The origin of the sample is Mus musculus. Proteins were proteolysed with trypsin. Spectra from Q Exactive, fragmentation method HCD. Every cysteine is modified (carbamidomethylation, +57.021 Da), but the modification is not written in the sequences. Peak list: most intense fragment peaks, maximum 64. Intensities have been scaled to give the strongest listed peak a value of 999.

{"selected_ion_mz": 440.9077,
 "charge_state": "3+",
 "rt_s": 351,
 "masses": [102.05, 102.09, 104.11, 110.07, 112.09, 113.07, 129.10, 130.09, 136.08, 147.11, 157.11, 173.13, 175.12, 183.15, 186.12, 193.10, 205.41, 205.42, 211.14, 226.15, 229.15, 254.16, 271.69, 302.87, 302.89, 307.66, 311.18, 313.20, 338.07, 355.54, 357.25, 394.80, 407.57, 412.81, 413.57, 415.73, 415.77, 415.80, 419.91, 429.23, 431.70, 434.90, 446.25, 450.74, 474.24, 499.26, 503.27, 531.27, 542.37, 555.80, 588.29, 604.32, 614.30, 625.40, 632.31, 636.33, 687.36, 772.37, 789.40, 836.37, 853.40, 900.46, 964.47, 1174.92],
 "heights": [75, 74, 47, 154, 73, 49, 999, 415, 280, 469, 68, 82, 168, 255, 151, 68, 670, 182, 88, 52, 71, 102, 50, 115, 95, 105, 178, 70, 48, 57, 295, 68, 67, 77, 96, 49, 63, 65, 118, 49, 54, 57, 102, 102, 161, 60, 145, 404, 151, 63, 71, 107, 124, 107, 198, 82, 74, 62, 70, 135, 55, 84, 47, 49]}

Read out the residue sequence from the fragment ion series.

The precursor at m/z 440.9077 with charge 3+ has a neutral mass of 1319.701 Da.

y series, read from the C-terminus, beginning at water plus a proton (19.018):
y1 147.11: +128.09 = K
y3 357.25: +210.14 = tentatively L/I + P, order unknown
y5 542.37: +185.12 = tentatively G + K, order unknown
Difference between MH+ and the last y ion: 778.34 = a gap, not read here

The b ladder begins at 1.007 (a proton) and is read from the N-terminus:
b2 254.16: +253.15 = tentatively P + R, order unknown
b3 311.18: +57.02 = G
b4 474.24: +163.06 = Y
b5 531.27: +57.03 = G
b6 632.31: +101.04 = T
b8 836.37: +204.06 = tentatively G + M(+15.99), order unknown
b9 964.47: +128.10 = K
Final b -> MH+ less water: 338.23 = a gap, not read here

From b 632.31, y 542.37 and the neutral mass: 147.04 = M(+15.99)
From b 836.37, y 542.37 and the neutral mass: 57.02 = G

Sequence with mass gaps: {253.15}GYGTM(+15.99)GK{210.14}K.

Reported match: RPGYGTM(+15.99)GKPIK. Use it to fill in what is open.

253.15: RP, 253.154 by calculation
210.14: PI, 210.137 by calculation
The peptide's calculated mass is 1319.702 Da.

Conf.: secure, 99%
Peak annotations: [(147.11, "y1"), (357.25, "y3"), (542.37, "y5"), (254.16, "b2"), (311.18, "b3"), (474.24, "b4"), (531.27, "b5"), (632.31, "b6"), (836.37, "b8"), (964.47, "b9"), (129.10, "y1-H2O"), (130.09, "y1-NH3"), (625.40, "y6-CH4SO"), (415.73, "y8-NH3²⁺"), (614.30, "b6-H2O"), (307.66, "b6-H2O²⁺"), (772.37, "b8-CH4SO"), (900.46, "b9-CH4SO"), (446.25, "a4"), (503.27, "a5"), (604.32, "a6"), (434.90, "p-H2O³⁺"), (112.09, "immonium R-NH3"), (136.08, "immonium Y")]